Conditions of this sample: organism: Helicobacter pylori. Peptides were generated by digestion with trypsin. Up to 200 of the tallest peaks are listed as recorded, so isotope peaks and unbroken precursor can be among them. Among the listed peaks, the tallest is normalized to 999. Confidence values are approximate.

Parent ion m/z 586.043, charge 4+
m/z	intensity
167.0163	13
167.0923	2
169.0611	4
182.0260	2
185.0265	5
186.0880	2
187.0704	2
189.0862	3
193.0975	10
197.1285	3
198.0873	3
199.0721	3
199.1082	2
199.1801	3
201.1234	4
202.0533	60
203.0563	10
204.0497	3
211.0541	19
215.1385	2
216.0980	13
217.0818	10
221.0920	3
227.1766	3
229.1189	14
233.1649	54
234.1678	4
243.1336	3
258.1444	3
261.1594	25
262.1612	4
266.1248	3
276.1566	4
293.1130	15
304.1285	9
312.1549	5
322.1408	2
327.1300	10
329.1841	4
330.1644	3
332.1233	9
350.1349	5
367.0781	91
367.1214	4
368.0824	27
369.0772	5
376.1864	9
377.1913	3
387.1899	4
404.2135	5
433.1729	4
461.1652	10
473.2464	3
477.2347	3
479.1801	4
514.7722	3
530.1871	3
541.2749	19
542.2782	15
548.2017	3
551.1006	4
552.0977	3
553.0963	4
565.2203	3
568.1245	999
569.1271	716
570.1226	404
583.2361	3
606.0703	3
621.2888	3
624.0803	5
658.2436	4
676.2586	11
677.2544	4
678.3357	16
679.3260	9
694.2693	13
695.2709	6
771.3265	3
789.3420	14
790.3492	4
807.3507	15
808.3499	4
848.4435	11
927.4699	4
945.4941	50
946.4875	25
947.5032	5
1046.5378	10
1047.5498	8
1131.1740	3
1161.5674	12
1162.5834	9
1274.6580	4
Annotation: 169.0611 = b2-H2O | 187.0704 = b2 | 258.1444 = y2-H2O | 276.1566 = y2 | 322.1408 = a3 | 332.1233 = b3-H2O | 350.1349 = b3 | 387.1899 = y3-NH3 | 404.2135 = y3 | 461.1652 = b4-H2O | 473.2464 = y8++ | 479.1801 = b4 | 514.7722 = y9-H2O++ | 541.2749 = y4 | 548.2017 = b5-H2O | 676.2586 = b6-H2O | 678.3357 = y5 | 694.2693 = b6 | 695.2709 = b6 13C | 789.3420 = b7-H2O | 790.3492 = b7-H2O 13C | 807.3507 = b7 | 808.3499 = b7 13C | 848.4435 = y7 | 945.4941 = y8 | 1046.5378 = y9 | 1047.5498 = y9 13C | 1161.5674 = y10 | 1274.6580 = y11
Sequence: EGYESQIIFLDTPGLHHQEK
Assignment confidence: fairly confident
Other possibilities: none
Molecular formula: C105H157N27O34; Calculated mass: 2340.1386 Da; Matched intensity: 9%; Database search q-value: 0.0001; From protein: GTPase Era (era, Q9ZLW0); Position in protein: 54-73; Organism: Helicobacter pylori; Precursor neutral mass: 2340.143 Da; Order not shown by the fragments: E1-G2, S5-Q6, I8-F9, G14-L15, E19-K20